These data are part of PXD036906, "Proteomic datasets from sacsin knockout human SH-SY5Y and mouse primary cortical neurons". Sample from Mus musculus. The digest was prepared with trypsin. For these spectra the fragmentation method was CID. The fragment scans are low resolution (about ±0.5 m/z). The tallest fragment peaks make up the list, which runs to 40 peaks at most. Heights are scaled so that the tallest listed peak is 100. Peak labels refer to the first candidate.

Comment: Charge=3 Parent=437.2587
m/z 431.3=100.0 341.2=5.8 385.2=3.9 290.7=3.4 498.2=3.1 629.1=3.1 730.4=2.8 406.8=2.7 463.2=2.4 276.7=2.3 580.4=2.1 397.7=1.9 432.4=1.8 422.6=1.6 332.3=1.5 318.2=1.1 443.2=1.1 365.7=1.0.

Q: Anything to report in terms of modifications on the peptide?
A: Yes - a TMT 6/10/11-plex tag on the N-terminus.

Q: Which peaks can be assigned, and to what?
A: y3 +PIR 385.2 | y4 +L 498.2 | y5 +M 629.1 | y6 +T 730.4 | b4 580.4 | b4^2 290.7 | b5^2 +T 341.2 | b6^2 +M 406.8 | precursor-18^3 431.3

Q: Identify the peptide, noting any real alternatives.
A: (+229.16)-VGGHTMLPIR (99%)

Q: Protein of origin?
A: BDNF/NT-3 growth factors receptor (Ntrk2, P15209), residues 708 to 717 (shared; other genes: 1).